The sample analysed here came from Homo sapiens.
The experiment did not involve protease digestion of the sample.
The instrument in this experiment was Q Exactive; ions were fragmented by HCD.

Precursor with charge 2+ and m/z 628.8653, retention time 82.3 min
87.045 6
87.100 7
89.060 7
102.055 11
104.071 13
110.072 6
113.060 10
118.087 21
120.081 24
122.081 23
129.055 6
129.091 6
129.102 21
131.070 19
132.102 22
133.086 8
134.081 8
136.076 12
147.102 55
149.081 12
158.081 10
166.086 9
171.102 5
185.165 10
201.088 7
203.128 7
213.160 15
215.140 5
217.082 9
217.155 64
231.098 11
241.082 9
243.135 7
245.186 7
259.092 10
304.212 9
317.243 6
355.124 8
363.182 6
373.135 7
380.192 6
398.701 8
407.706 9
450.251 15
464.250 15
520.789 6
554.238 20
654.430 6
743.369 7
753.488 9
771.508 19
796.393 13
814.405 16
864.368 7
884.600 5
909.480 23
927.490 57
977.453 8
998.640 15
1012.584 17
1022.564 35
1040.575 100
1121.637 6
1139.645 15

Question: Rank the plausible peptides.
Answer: EENITRALIVV
Confidence: firm, 99%

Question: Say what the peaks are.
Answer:
102.055	a1
118.087	y1
185.165	internal IV-CO
213.160	internal IV
215.140	internal IT
217.155	y2
231.098	a2
241.082	b2-H2O
259.092	b2
355.124	b3-H2O
363.182	b6-H2O++
373.135	b3
398.701	b7-H2O++
407.706	b7++
464.250	b8++
520.789	b9++
743.369	b6
771.508	y7
796.393	b7-H2O
814.405	b7
884.600	y8
909.480	b8-H2O
927.490	b8
998.640	y9
1012.584	a9
1022.564	b9-H2O
1040.575	b9
1121.637	b10-H2O
1139.645	b10